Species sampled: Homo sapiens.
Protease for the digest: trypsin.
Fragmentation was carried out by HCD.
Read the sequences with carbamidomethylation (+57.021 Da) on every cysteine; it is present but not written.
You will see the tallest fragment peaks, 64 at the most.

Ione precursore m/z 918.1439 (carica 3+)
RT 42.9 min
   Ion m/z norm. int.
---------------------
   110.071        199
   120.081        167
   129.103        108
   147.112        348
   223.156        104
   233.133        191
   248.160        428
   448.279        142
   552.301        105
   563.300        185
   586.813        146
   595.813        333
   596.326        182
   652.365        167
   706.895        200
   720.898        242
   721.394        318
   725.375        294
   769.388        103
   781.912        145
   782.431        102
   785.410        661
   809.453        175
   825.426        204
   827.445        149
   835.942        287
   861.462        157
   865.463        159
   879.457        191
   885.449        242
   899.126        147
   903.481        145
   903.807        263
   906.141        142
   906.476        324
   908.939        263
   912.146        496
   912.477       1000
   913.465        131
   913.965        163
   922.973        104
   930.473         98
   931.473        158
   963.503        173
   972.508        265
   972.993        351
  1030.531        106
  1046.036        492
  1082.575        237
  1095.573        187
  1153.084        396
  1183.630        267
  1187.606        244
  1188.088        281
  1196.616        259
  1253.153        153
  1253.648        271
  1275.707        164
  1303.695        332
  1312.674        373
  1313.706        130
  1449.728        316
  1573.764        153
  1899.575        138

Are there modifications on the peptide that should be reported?
Yes, the peptide is modified: acetylation on the N-terminus.

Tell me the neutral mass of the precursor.
2751.410 Da, the result of (m/z minus 1.00728) times 3.

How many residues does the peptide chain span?
Peptide length = 25 residues.

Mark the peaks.
147.112 (y1), 248.160 (y2), 448.279 (y4), 563.300 (y5), 809.453 (y7), 1082.575 (y10), 1183.630 (y11), 1312.674 (y12), 1449.728 (y13), 725.375 (y13++), 781.912 (y14++), 825.426 (y15++), 552.301 (b10++), 595.813 (b11++), 1303.695 (b12), 652.365 (b12++), 720.898 (b13++), 785.410 (b14++), 835.942 (b15++), 879.457 (b16++), 922.973 (b17++), 972.508 (b18++), 1046.036 (b19++), 1095.573 (b20++), 1153.084 (b21++), 1196.616 (b22++), 1253.153 (b23++), 129.103 (y1-H2O), 885.449 (y16-NH3++), 586.813 (b11-H2O++), 913.965 (b17-H2O++), 963.503 (b18-H2O++), 1187.606 (b22-H2O++), 1188.088 (b22-NH3++), 912.146 (parent-H2O+++), 912.477 (parent-NH3+++), 110.071 (imm H), 120.081 (imm F), 721.394 (b13++ M+1), 1253.648 (b23++ M+1)

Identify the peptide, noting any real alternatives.
1) [+42.0106]-VTGPRLVSNHSLHETSSVFVDSLTK [0.99]